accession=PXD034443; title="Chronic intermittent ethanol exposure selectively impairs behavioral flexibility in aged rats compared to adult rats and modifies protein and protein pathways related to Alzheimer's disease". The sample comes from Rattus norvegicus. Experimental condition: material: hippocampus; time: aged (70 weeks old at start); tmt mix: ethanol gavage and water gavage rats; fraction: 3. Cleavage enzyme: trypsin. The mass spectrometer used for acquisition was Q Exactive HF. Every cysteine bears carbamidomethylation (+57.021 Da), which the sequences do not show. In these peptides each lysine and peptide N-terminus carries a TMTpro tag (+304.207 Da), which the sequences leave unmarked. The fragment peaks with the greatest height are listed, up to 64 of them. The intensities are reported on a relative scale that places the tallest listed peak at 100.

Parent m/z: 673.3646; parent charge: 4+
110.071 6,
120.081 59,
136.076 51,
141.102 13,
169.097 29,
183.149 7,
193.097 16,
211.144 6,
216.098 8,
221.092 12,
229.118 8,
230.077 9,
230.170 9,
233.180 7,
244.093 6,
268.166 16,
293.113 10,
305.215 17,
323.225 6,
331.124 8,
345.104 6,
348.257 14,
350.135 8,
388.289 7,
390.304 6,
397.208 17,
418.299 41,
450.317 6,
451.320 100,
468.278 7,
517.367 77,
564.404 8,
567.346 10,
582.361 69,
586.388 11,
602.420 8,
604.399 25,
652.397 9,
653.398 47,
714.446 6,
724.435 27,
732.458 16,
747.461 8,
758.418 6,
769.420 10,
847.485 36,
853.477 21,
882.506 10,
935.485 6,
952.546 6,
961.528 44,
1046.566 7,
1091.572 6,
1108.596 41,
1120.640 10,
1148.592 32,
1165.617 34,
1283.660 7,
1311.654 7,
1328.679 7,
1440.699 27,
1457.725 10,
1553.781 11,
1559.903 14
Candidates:
1) LVSQDNFGYELPAVEAAMK, 0.99
Chemical formula: C109[13C]14H194N24[15N]4O36S
Calculated monoisotopic mass: 2689.4282 Da
Intensity explained: 85%
Protein: Spectrin, beta, non-erythrocytic 4 (Sptbn4, A0A0G2K677)
Taxon: Rattus norvegicus
Observed mass: 2689.429 Da
Order taken from the database: P12-A13
Ion assignments: {"y(1)": 451.320, "y(2)": 582.361, "y(3)": 653.398, "y(4)": 724.435, "y(5)": 853.477, "y(6)": 952.546, "y(8)": 1120.640, "b(1)": 418.299, "b(2)": 517.367, "b(3)": 604.399, "b(4)": 732.458, "b(5)": 847.485, "b(6)": 961.528, "b(7)": 1108.596, "b(8)": 1165.617, "b(9)": 1328.679, "b(10)": 1457.725, "b(3)-H2O": 586.388, "b(4)-H2O": 714.446, "b(7)-NH3": 1091.572, "b(8)-NH3": 1148.592, "b(9)-NH3": 1311.654, "b(10)-NH3": 1440.699, "b(11)-NH3": 1553.781, "a(1)": 390.304, "PA-CO internal": 141.102, "PA internal": 169.097, "LP-CO internal": 183.149, "GY-CO internal": 193.097, "LP internal": 211.144, "SQ internal": 216.098, "GY internal": 221.092, "VE internal": 229.118, "DN internal": 230.077, "QD internal": 244.093, "PAV internal": 268.166, "YE internal": 293.113, "SQD internal": 331.124, "GYE internal": 350.135, "PAVE internal": 397.208, "imm. F": 120.081, "imm. Y": 136.076, "cleaved tag": 305.215}